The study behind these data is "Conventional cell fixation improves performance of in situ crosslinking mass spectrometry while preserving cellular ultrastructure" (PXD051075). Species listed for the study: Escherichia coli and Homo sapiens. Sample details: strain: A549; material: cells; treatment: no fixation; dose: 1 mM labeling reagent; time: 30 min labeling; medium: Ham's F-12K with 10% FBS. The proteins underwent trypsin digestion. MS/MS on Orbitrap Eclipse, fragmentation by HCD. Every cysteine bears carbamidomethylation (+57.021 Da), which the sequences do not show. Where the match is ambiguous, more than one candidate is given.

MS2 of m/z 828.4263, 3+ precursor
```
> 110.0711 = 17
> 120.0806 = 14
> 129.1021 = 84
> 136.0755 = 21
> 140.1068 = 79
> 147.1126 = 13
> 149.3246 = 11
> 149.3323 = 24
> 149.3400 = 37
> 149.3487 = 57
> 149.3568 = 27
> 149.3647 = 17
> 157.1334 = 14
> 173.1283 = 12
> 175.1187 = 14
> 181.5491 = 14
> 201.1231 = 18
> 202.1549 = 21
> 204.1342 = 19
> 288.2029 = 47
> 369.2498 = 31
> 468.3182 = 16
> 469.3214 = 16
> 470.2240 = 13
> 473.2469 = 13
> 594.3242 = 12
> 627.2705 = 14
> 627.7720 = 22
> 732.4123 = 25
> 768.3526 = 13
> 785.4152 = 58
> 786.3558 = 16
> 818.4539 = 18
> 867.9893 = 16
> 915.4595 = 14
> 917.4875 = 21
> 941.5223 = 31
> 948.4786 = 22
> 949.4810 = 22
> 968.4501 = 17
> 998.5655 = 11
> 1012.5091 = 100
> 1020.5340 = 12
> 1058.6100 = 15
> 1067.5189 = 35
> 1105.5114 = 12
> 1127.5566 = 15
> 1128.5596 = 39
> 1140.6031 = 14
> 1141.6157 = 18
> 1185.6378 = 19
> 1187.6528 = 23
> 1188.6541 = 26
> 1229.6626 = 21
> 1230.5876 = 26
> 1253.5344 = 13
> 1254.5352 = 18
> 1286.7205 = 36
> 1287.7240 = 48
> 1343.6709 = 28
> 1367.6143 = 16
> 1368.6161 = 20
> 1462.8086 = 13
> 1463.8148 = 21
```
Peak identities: H immonium (110.0711), F immonium (120.0806), y1-18 (129.1021), Y immonium (136.0755), y1 (147.1126), y2 (204.1342), y6 (594.3242), y9 (915.4595), b8 (968.4501), y10 (1012.5091), b9 (1067.5189), y11 (1140.6031), y11 M+1 (1141.6157), b10 (1230.5876), b11 (1343.6709)
Proposed peptides: {"MEK(+56.03)GEHSIVYLKPSYAFGSVGK": 0.35, "anything else": 0.65}
Observed mass: 2482.257 Da